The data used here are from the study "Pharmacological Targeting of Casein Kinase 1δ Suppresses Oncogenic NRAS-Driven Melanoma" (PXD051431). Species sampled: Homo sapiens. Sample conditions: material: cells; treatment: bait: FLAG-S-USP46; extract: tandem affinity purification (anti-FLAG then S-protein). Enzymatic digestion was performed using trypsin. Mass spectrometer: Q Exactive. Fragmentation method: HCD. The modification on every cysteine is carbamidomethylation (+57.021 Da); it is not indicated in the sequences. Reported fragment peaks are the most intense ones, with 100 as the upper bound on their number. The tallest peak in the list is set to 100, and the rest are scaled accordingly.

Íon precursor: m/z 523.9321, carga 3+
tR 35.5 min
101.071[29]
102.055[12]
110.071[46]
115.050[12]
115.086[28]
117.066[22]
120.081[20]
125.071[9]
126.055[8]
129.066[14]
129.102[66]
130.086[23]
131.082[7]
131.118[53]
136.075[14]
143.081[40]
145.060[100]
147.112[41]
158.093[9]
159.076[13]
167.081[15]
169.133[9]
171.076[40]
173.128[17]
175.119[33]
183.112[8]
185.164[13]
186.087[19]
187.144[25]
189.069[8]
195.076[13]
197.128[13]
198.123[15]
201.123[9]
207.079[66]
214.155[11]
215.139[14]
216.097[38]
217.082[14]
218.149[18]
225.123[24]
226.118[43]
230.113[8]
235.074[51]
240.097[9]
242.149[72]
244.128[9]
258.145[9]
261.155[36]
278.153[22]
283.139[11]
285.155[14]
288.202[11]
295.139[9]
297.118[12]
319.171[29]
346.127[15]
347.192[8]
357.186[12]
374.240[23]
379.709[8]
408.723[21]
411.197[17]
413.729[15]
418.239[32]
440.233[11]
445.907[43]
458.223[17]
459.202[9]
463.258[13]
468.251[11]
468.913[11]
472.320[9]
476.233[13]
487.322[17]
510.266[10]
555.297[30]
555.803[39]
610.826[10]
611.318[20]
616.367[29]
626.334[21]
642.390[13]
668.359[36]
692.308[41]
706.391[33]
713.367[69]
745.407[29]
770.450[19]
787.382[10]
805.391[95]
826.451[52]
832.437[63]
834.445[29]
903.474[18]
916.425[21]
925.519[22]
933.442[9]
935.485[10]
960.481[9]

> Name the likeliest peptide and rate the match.
1. M[Oxidation]SPQGQVLSAHVSGR: 99%

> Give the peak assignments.
175.119 y1+, 319.171 y3+, 418.239 y4+, 555.297 y5+, 278.153 y5++, 626.334 y6+, 713.367 y7+, 357.186 y7++, 826.451 y8+, 413.729 y8++, 925.519 y9+, 463.258 y9++, 555.803 y11++, 668.359 y13++, 445.907 y13+++, 235.074 b2+, 158.093 y1-NH3+, 610.826 y12-H2O++, 611.318 y12-NH3++, 171.076 b2-CH4SO+, 207.079 a2+, 226.118 internal VSG-H2O, 244.128 internal VSG, 283.139 internal PQG, 285.155 internal GQV, 411.197 internal PQGQ, 510.266 internal PQGQV, 101.071 imm(Q), 110.071 imm(H)